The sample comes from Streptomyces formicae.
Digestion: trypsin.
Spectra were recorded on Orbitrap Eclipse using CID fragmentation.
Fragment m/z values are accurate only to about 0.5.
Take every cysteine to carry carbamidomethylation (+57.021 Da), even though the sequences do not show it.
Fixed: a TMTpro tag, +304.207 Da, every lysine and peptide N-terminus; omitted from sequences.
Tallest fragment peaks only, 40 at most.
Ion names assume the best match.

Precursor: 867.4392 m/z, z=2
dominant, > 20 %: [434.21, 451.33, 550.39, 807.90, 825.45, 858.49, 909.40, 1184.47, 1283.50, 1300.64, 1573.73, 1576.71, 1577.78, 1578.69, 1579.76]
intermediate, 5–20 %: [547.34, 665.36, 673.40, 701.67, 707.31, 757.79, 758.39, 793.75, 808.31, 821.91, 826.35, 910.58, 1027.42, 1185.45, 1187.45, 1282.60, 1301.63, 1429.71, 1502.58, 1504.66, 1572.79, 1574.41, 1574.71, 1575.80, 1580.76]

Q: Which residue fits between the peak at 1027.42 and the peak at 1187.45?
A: gap=160.03; residue=cysteine (C) with carbamidomethylation; residue mass=160.03

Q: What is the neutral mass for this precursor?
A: 1732.864 Da, where the mass equals 2 times (m/z − 1.00728).

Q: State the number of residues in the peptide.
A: A total of 9 residues.

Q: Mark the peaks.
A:
b1: 434.21
y1: 451.33
b2: 547.34
y2: 550.39
y3: 665.36
b3: 707.31
y4-17: 808.31
y4: 825.45
y4 13C: 826.35
precursor-18^2: 858.49
b5: 909.40
b5 13C: 910.58
y6: 1027.42
b7: 1184.47
b7 13C: 1185.45
y7: 1187.45
y8-18: 1282.60
b8: 1283.50
y8: 1300.64
y8 13C: 1301.63

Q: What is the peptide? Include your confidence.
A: ELCSDCDVK
Confidence: confident

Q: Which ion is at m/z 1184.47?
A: The annotation at m/z 1184.47 is b7, which stands for the first 7 residues (ELCSDCD), charge 1+.

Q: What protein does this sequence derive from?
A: L-arabinose-binding periplasmic protein AraF (KY5_6183, A0A291QHL6), residues 68 to 76.

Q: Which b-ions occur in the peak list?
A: b1, b2, b3, b5, b7 and b8.